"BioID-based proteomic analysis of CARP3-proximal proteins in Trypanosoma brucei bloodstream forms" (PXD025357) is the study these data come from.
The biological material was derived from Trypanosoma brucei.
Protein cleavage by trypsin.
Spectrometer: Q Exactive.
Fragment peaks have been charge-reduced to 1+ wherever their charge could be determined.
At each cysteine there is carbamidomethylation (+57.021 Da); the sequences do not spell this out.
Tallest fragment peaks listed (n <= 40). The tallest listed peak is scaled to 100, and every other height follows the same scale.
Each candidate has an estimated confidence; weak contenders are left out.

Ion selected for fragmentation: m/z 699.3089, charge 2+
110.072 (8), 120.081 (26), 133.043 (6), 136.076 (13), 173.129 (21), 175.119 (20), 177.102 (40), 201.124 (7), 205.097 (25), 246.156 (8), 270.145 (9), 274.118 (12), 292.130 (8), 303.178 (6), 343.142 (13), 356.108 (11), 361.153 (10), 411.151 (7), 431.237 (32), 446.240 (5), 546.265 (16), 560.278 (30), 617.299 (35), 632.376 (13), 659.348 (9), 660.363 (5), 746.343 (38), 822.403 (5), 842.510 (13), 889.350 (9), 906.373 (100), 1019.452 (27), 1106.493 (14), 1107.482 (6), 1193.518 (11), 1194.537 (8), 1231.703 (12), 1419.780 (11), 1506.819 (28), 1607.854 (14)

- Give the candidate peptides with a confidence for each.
  1. GFSSLCEADQQR - 99%

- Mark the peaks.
    906.37 y7
  177.10 a2
  746.34 y6
  617.30 y5
  431.24 y3
  1019.45 y8
  120.08 Imm-F
  205.10 b2
  173.13 int SL-CO
  175.12 y1
  546.27 y4
  1106.49 y9
  274.12 b3-H2O
  1193.52 y10
  361.15 b4-H2O
  889.35 y7-NH3
  292.13 b3
  201.12 int SL
  303.18 y2
  133.04 Imm-C(cam)